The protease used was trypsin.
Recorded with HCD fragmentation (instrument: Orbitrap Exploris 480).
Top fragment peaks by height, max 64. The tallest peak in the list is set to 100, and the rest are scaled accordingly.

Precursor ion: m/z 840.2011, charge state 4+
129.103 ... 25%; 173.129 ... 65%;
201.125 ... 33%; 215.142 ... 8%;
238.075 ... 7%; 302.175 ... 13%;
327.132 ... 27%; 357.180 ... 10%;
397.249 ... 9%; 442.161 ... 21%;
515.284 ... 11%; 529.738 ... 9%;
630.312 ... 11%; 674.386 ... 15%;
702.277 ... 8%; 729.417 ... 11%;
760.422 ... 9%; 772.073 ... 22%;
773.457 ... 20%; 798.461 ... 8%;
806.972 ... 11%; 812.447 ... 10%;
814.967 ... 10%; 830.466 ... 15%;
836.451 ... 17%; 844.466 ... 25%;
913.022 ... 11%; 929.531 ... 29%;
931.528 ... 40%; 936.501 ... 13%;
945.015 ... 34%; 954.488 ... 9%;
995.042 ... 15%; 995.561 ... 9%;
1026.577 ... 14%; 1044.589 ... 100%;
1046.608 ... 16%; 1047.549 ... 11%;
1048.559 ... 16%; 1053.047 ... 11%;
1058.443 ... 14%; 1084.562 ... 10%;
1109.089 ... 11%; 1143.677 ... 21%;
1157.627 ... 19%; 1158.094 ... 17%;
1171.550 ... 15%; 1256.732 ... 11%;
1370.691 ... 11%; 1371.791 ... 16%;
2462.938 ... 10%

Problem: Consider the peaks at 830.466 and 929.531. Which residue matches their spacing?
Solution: The residue mass of valine (V) is 99.068, which matches the gap of 99.065.

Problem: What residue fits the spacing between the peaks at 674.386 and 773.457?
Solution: The observed gap, 99.071, agrees with the residue mass of valine (V), 99.068.

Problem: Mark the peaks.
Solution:
y6	674.386
y7 +V	773.457
y9 +SA	931.528
y11 +VL	1143.677
y13 +DL	1371.791
y15²⁺ +LQ	806.972
y17²⁺ +EM[Oxidation]	945.015
y20²⁺ +NDV	1109.089
y21³⁺ +P	772.073
b2 +SL	201.125
b3 +T	302.175
b8	830.466
b9 +V	929.531
b13	1370.691
y1-H2O	129.103
y15-NH3²⁺	798.461
y17-NH3²⁺	936.501
b4-H2O	397.249
b8-H2O	812.447
a2	173.129
internal-LT	215.142
internal-DPN	327.132
internal-LQD	357.180
internal-DPND	442.161
internal-PNDVEM[Oxidation]	702.277

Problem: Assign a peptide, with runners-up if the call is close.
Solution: SLTIDKTAVDPNDVEM[Oxidation]LQDLVLSAVNDGIKK
Conf.: very high